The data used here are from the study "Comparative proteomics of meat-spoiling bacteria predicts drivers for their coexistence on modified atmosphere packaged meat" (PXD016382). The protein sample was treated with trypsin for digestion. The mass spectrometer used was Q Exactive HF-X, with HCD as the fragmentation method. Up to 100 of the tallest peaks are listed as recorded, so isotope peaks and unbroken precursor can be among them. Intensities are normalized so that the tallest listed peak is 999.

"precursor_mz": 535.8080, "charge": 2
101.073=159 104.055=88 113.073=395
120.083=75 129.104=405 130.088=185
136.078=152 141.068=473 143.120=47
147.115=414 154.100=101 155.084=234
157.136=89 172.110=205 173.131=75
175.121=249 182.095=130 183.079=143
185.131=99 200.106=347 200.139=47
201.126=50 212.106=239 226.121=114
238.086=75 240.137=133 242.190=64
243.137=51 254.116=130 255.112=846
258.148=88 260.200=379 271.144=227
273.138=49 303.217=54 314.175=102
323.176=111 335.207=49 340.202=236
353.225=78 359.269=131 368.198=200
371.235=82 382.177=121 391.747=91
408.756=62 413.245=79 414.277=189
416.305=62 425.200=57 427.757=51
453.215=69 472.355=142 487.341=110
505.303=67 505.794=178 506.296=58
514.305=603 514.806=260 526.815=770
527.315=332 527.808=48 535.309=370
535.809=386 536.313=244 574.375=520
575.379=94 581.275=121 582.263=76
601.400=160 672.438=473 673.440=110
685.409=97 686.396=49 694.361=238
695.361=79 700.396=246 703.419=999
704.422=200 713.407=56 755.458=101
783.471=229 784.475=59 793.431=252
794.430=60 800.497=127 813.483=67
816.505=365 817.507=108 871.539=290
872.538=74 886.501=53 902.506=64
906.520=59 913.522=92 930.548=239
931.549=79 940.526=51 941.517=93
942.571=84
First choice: (carb)-PNIESAIKR
Conf.: 70%
Not ruled out: something unlisted (confidence 30%)
Measured neutral mass: 1069.601 Da
Matched peaks:
  175.121 y1+
  303.217 y2+
  416.305 y3+
  487.341 y4+
  574.375 y5+
  703.419 y6+
  816.505 y7+
  408.756 y7++
  930.548 y8+
  141.068 b1+
  255.112 b2+
  368.198 b3+
  685.409 y6-H2O+
  686.396 y6-NH3+
  913.522 y8-NH3+
  238.086 b2-NH3+
  113.073 a1+
  340.202 a3+
  535.809 precursor++
  536.313 precursor++ 13C
  575.379 y5+ 13C
  704.422 y6+ 13C
  817.507 y7+ 13C
  931.549 y8+ 13C